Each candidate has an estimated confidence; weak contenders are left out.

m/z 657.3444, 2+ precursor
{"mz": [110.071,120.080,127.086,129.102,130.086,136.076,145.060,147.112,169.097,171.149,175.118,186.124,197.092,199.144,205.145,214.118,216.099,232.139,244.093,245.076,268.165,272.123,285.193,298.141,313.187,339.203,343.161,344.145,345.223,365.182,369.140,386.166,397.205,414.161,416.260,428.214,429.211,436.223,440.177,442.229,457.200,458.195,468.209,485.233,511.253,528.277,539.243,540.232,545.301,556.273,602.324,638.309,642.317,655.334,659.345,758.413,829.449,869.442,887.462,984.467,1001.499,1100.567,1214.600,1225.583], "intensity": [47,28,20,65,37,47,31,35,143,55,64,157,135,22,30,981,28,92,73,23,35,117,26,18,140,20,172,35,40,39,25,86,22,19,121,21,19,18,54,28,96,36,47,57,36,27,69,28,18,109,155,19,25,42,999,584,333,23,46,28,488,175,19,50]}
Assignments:
175.12: y1
186.12: a2
197.09: b2-NH3
214.12: b2
216.10: int(D(+57.02)A-CO)
232.14: y2
244.09: int(D(+57.02)A)
272.12: int(VD(+57.02))
285.19: a3
313.19: b3
343.16: int(VD(+57.02)A)
345.22: y3
386.17: int(NVD(+57.02))
416.26: y4
442.23: int(VD(+57.02)AV)
457.20: int(NVD(+57.02)A)
468.21: b4-NH3
485.23: b4
528.28: y5-NH3
539.24: b5-NH3
545.30: y5
556.27: b5
602.32: y6
638.31: b6-NH3
642.32: y7-NH3
655.33: b6
659.35: y7
758.41: y8
829.45: y9
984.47: y10-NH3
1001.50: y10
1100.57: y11
1214.60: y12
Interpretation: VNVD(+57.02)AVGGEALGR (prob. 0.90)
PTMs: carbamidomethylation on D4; Elemental formula: C54H92N18O20; Theoretical neutral mass: 1312.6735 Da; Share of listed intensity explained: 83%; Backbone bonds with an ion: 12 of 12; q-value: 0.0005; From protein: Hemoglobin subunit delta (HBD, P02042); Residues: 19-31; Organism: Homo sapiens; Precursor neutral mass: 1312.674 Da

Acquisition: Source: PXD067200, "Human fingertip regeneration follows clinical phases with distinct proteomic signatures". Material from Homo sapiens was analysed. Recorded for this sample: material: wound fluid; clinical group: fingertip amputation wound; treatment: silicone finger cap. The peptides result from digestion with trypsin. MS instrument: Q Exactive HF.